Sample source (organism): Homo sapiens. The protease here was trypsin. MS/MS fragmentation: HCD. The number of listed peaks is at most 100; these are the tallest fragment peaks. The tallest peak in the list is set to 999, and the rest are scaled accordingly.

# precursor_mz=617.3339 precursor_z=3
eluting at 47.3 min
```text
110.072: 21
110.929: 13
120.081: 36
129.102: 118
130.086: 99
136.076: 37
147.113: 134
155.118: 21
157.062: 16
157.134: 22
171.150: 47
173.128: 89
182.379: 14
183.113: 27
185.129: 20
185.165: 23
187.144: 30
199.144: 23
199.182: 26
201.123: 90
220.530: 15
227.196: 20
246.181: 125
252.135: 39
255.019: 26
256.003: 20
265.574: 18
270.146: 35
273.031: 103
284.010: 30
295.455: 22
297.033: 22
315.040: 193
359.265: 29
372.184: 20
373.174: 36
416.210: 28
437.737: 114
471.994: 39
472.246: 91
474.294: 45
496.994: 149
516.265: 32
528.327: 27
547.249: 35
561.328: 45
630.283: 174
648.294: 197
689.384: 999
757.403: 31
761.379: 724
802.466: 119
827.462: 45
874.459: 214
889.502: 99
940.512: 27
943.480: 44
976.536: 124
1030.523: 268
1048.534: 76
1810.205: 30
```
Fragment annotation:
m/z 147.113: y(1)
m/z 246.181: y(2)
m/z 359.265: y(3)
m/z 474.294: y(4)
m/z 561.328: y(5)
m/z 689.384: y(7)
m/z 802.466: y(8)
m/z 889.502: y(9)
m/z 976.536: y(10)
m/z 547.249: b(5)
m/z 648.294: b(6)
m/z 761.379: b(7)
m/z 874.459: b(8)
m/z 437.737: b(8)(2+)
m/z 1048.534: b(10)
m/z 129.102: y(1)-H2O
m/z 130.086: y(1)-NH3
m/z 630.283: b(6)-H2O
m/z 372.184: b(7)-H2O(2+)
m/z 943.480: b(9)-H2O
m/z 472.246: b(9)-H2O(2+)
m/z 1030.523: b(10)-H2O
m/z 157.134: LA-CO internal
m/z 173.128: LS-CO internal
m/z 183.113: LS-H2O internal
m/z 185.129: LA internal
m/z 201.123: LS internal
m/z 373.174: GSDI internal
Rank 1: RSSSETILSSLAGSDIVK 0.99
Calculated monoisotopic mass: 1848.9793 Da; Share of listed intensity explained: 77%; Bond coverage: 12 of 17; Protein match: Cerebellar degeneration-related protein 2 (CDR2, Q01850); Residues: 308-325; Order taken from the database: R1-E5, A12-G13